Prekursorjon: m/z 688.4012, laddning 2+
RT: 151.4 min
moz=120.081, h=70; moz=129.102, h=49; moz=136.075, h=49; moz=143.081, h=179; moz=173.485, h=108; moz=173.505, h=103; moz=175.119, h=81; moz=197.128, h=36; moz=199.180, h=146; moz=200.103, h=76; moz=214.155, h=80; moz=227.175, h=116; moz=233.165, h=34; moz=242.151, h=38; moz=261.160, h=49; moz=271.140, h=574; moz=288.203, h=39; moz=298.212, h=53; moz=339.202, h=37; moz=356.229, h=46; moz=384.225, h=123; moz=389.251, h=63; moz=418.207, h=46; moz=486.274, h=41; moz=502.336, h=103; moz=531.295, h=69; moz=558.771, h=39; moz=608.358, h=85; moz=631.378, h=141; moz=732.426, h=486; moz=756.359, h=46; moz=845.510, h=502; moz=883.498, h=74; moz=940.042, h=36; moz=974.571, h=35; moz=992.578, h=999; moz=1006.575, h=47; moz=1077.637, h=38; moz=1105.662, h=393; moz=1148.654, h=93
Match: AAQIFITELTLR (confidence 99%)
Elemental formula: C63H106N16O18; Calculated monoisotopic mass: 1374.7871 Da; Precursor mass error: +0.5 ppm; Share of listed intensity explained: 79%; Bond coverage: 10 of 11; From protein: Nuclear transcription factor Y subunit gamma (Nfyc, P70353); Residues: 72-83; Organism: Mus musculus; Order taken from the database: none
Fragment assignments:
* 175.119 = y1
* 288.203 = y2
* 389.251 = y3
* 502.336 = y4
* 631.378 = y5
* 732.426 = y6
* 845.510 = y7
* 992.578 = y8
* 1105.662 = y9
* 143.081 = b2
* 271.140 = b3
* 384.225 = b4
* 531.295 = b5
* 974.571 = y8-H2O
* 608.358 = y10-H2O(2+)
* 356.229 = a4
* 200.103 = AQ internal
* 214.155 = QI-CO internal
* 233.165 = IF-CO internal
* 242.151 = QI internal
* 261.160 = IF internal
* 120.081 = immonium F

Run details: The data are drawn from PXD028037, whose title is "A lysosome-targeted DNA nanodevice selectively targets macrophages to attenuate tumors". Taxon: Mus musculus. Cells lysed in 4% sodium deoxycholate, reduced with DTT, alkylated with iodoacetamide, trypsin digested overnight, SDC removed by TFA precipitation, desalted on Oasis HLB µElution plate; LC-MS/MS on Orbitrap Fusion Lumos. Protein cleavage by trypsin. Precursors were fragmented using HCD; instrument: Orbitrap Fusion Lumos.